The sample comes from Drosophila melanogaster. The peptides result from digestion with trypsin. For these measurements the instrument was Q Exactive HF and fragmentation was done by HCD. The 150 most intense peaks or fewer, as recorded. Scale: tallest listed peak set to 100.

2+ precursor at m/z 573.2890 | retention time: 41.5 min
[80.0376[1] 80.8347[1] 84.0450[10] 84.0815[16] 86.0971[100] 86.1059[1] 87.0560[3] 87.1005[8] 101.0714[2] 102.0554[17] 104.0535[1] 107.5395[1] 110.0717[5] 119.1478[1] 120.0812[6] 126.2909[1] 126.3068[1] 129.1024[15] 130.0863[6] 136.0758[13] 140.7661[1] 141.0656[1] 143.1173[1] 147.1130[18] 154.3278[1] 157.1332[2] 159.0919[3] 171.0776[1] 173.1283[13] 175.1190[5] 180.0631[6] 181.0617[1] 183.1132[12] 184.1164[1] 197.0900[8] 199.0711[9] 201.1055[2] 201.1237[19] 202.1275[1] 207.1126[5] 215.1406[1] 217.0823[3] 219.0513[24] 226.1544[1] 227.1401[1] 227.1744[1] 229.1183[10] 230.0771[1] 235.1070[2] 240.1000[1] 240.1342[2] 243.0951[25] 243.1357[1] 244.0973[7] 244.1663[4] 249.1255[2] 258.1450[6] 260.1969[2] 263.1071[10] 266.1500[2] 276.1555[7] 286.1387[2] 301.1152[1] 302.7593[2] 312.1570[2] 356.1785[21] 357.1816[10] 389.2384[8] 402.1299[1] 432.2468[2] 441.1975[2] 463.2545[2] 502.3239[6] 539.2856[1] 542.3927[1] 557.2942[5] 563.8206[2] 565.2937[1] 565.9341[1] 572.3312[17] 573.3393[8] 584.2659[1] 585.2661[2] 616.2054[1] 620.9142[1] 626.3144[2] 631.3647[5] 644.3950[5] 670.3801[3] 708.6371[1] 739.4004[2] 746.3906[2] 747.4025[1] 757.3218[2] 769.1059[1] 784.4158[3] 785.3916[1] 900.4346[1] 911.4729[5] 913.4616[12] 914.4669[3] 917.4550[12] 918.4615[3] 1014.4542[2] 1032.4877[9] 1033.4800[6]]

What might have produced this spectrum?
LDGNDELLEK (0.99)

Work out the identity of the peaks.
147.1130: y1+ +K; 276.1555: y2+ +E; 389.2384: y3+ +L; 502.3239: y4+ +L; 631.3647: y5+ +E; 746.3906: y6+ +D; 917.4550: y8+ +GN; 1032.4877: y9+ +D; 229.1183: b2+ +LD; 286.1387: b3+ +G; 129.1024: y1-H2O+; 130.0863: y1-NH3+; 900.4346: y8-NH3+; 201.1237: a2+; 258.1450: a3+; 84.0450: immonium E-H2O; 84.0815: immonium K-NH3; 86.0971: immonium L/I; 87.0560: immonium N; 102.0554: immonium E; 87.1005: immonium L/I M+1; 202.1275: a2+ M+1; 918.4615: y8+ M+1

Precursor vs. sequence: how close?
The calculated m/z equals 573.2879; accordingly, the error equals +2.0 ppm.

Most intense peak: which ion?
The m/z 86.0971 peak is immonium L/I, meaning the immonium ion of leucine or isoleucine.

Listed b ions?
b2 and b3.